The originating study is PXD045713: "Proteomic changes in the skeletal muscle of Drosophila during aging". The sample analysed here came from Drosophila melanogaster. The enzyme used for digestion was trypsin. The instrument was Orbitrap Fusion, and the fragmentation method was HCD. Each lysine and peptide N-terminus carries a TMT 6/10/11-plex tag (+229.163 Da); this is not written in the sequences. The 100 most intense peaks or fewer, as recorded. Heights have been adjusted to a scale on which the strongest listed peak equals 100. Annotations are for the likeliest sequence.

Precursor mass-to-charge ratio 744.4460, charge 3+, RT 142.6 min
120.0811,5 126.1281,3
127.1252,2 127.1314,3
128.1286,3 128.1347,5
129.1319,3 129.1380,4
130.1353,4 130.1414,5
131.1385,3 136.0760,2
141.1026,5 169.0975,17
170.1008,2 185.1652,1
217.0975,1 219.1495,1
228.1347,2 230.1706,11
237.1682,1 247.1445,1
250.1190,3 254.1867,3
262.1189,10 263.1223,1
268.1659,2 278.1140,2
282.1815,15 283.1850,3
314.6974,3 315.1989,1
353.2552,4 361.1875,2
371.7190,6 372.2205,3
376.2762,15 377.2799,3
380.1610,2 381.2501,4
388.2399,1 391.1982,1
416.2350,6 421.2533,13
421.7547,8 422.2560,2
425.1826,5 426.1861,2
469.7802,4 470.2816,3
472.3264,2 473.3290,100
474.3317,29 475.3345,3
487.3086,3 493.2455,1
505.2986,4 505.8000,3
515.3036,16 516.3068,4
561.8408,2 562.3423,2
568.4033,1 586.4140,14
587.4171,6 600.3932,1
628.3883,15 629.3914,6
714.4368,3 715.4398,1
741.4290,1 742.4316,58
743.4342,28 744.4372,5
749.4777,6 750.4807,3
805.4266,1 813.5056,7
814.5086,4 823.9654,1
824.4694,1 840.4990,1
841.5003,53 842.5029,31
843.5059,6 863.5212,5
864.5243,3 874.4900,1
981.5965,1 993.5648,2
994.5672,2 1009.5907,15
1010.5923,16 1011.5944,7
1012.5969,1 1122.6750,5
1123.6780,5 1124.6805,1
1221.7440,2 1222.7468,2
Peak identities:
m/z 120.0811: imm. F
m/z 126.1281: tag reporter
m/z 127.1252: tag reporter
m/z 127.1314: tag reporter
m/z 128.1286: tag reporter
m/z 128.1347: tag reporter
m/z 129.1319: tag reporter
m/z 129.1380: tag reporter
m/z 130.1353: tag reporter
m/z 130.1414: tag reporter
m/z 131.1385: tag reporter
m/z 136.0760: imm. Y
m/z 141.1026: PA-CO internal
m/z 169.0975: PA internal
m/z 170.1008: PA internal isotope
m/z 219.1495: VF-CO internal
m/z 228.1347: IN internal
m/z 230.1706: intact tag
m/z 237.1682: y2^2
m/z 247.1445: VF internal
m/z 250.1190: NY-CO internal
m/z 262.1189: FN internal
m/z 263.1223: FN internal isotope
m/z 268.1659: VPA internal
m/z 278.1140: NY internal
m/z 282.1815: PAL internal
m/z 283.1850: PAL internal isotope
m/z 361.1875: VFN internal
m/z 376.2762: y1
m/z 377.2799: y1 isotope
m/z 381.2501: VPAL internal
m/z 388.2399: a2
m/z 391.1982: NYL internal
m/z 416.2350: b2
m/z 425.1826: FNY internal
m/z 426.1861: FNY internal isotope
m/z 473.3290: y2
m/z 474.3317: y2 isotope
m/z 475.3345: y2 2nd isotope
m/z 487.3086: a3
m/z 515.3036: b3
m/z 516.3068: b3 isotope
m/z 568.4033: y3-H2O
m/z 586.4140: y3
m/z 587.4171: y3 isotope
m/z 600.3932: a4
m/z 628.3883: b4
m/z 629.3914: b4 isotope
m/z 714.4368: a5
m/z 715.4398: a5 isotope
m/z 742.4316: b5
m/z 743.4342: b5 isotope
m/z 744.4372: b5 2nd isotope
m/z 749.4777: y4
m/z 750.4807: y4 isotope
m/z 813.5056: a6
m/z 814.5086: a6 isotope
m/z 841.5003: b6
m/z 842.5029: b6 isotope
m/z 843.5059: b6 2nd isotope
m/z 863.5212: y5
m/z 864.5243: y5 isotope
m/z 981.5965: a8
m/z 993.5648: y6-NH3
m/z 994.5672: y6-NH3 isotope
m/z 1009.5907: b8
m/z 1010.5923: y6
m/z 1011.5944: y6 isotope
m/z 1012.5969: y6 2nd isotope
m/z 1122.6750: b9
m/z 1123.6780: b9 isotope
m/z 1124.6805: b9 2nd isotope
m/z 1221.7440: b10
m/z 1222.7468: y8
Sequence: GEVINVPALVFNYLPK
Estimated probability: 0.99
Runners-up: none close
Mods: only the fixed ones; Theoretical neutral mass: 2230.3131 Da; Precursor error: +1.4 ppm; Intensity explained: 89%; Measured neutral mass: 2230.316 Da; Stretches of unproven order: G1-E2, P7-A8